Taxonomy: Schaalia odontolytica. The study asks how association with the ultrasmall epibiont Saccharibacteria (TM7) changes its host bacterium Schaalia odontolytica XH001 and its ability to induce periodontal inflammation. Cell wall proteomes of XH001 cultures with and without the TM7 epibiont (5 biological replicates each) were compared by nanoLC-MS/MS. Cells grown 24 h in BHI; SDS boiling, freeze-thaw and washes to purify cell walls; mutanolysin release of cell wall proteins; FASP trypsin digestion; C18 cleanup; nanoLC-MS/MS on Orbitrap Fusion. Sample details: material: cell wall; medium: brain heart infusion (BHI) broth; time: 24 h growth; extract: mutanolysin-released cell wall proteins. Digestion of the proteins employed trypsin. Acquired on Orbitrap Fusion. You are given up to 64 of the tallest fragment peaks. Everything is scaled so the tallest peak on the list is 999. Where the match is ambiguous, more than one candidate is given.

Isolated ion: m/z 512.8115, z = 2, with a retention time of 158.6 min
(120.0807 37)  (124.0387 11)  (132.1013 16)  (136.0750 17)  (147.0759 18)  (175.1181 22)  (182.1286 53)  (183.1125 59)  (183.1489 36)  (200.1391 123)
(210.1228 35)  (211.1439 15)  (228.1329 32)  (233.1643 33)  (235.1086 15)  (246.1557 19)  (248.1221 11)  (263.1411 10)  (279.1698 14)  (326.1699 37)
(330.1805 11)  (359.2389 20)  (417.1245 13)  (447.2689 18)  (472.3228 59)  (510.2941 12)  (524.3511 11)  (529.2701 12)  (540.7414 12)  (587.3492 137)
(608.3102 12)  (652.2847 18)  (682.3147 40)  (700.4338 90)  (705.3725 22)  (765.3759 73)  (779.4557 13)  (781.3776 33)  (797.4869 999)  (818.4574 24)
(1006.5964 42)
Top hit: QVPLDIALR [0.98]
Modifications: none | Chemical formula: C46H81N13O13 | Monoisotopic mass: 1023.6077 Da | Mass error: +0.7 ppm | Bond coverage: 6 of 8 | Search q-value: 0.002 | Observed mass: 1023.608 Da | Order not shown by the fragments: Q1-V2, A7-L8
Peak annotations: y7 = 797.4869, y5 = 587.3492, a2 = 200.1391, y6 = 700.4338, y4 = 472.3228, internal PLD = 326.1699, internal PL-CO = 183.1489, b2-H2O = 210.1228, b2 = 228.1329, y1 = 175.1181, y3 = 359.2389, internal PL = 211.1439, internal PLDIA = 510.2941